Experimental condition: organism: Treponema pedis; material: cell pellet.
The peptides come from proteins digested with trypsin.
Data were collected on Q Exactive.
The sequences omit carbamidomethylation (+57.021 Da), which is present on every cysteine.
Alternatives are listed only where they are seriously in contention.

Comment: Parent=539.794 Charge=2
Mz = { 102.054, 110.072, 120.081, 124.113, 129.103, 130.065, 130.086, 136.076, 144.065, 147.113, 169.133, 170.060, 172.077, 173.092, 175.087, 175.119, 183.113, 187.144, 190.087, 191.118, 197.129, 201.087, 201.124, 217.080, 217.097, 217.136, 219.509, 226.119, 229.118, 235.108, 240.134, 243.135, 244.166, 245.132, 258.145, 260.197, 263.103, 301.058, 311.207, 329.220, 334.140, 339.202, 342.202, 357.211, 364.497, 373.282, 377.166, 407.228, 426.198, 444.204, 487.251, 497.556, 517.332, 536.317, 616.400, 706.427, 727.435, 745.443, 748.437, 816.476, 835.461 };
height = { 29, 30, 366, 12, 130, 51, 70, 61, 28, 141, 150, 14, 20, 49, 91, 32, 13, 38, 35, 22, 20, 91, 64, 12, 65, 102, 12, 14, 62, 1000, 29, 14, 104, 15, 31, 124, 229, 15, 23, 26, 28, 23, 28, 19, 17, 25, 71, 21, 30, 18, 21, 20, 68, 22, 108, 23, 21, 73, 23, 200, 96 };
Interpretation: DFAEVGSIIK 99%
Modified residues: none | Formula: C49H79N11O16 | Monoisotopic mass: 1077.5706 Da | Explained intensity: 68% | Neutral mass: 1077.573 Da | Stretches of unproven order: D1-F2, G6-S7
Labelled peaks: y1 at 147.113, y2 at 260.197, y3 at 373.282, y5 at 517.332, y6 at 616.400, y7 at 745.443, y8 at 816.476, b2 at 263.103, b3 at 334.140, y1-H2O at 129.103, y1-NH3 at 130.086, y7-H2O at 727.435, a2 at 235.108, AE-CO internal at 173.092, SI-H2O internal at 183.113, AE internal at 201.087, SI internal at 201.124, EV internal at 229.118, GSI-H2O internal at 240.134, GSI internal at 258.145, VGSI internal at 357.211, E immonium at 102.054, F immonium at 120.081